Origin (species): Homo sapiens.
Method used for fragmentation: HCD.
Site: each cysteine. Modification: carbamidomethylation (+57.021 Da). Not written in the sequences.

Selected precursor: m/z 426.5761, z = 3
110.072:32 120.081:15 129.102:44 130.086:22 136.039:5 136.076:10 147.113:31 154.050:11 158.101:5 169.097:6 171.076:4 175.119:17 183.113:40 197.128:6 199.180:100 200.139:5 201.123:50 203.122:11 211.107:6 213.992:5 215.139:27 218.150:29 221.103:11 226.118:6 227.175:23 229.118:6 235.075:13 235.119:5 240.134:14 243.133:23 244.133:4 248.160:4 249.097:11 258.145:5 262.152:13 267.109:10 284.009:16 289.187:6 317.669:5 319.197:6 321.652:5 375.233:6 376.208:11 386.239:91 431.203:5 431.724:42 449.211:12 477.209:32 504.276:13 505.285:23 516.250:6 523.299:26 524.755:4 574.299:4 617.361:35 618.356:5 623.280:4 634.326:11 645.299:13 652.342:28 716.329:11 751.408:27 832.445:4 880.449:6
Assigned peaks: 147.113 [y1] | 218.150 [y2] | 289.187 [y3] | 386.239 [y4] | 523.299 [y5] | 262.152 [y5^2] | 652.342 [y6] | 751.408 [y7] | 376.208 [y7^2] | 880.449 [y8] | 129.102 [y1-18] | 130.086 [y1-17] | 200.139 [y2-18] | 201.123 [y2-17] | 634.326 [y6-18] | 317.669 [y6-18^2] | 431.724 [y8-18^2] | 240.134 [internal PAA] | 110.072 [Imm-H]
Candidates: {"[+43.0058]-KLLEVEHPAAK": "98%"}
Elemental formula: C57H96N16O17; Monoisotopic mass: 1276.7139 Da; Precursor mass error: -5.8 ppm; Intensity explained: 45%; Cleavages seen: 8 of 10; From protein: T-complex protein 1 subunit alpha (TCP1, P17987); Location: 63-73; Species: Homo sapiens